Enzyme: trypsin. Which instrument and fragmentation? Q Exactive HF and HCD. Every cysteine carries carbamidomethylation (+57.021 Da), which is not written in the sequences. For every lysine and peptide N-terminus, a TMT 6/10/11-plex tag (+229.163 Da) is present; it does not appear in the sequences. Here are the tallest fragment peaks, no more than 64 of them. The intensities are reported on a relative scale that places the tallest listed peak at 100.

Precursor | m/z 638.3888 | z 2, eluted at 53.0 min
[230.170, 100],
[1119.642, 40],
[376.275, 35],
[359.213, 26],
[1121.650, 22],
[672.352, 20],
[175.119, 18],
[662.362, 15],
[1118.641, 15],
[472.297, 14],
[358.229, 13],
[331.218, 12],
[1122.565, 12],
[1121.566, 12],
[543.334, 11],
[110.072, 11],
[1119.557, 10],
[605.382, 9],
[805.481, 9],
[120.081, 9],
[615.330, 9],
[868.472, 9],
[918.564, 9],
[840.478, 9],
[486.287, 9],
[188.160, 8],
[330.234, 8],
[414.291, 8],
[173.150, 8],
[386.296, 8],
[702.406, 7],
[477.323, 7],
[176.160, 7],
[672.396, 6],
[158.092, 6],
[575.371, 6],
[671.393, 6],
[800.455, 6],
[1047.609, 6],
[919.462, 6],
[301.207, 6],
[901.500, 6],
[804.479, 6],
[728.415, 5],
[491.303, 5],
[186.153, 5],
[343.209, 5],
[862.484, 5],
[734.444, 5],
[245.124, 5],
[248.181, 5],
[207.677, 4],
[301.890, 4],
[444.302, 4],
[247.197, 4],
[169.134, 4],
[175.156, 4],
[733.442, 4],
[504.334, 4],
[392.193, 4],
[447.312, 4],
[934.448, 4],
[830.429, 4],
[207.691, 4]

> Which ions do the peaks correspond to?
y(1)+ +K 376.275; y(2)+ +T 477.323; y(4)+ +GA 605.382; y(5)+ +Q 733.442; y(6)+ +A 804.479; b(1)+ +E 359.213; b(2)+ +L 472.297; b(3)+ +A 543.334; b(4)+ +Q 671.393; b(5)+ +G 728.415; a(1)+ 331.218; a(2)+ 444.302; whole tag 230.170

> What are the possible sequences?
{"ELAQGATK": "secure, 99%"}
Another precursor seems to contribute: QQEGPVFSR (2+), giving y(1)+ 175.119; b(2)+ 486.287; b(3)+ 615.330; y(6)+ 662.362; b(4)+ 672.352; b(6)+ 868.472; y(8)+ 919.462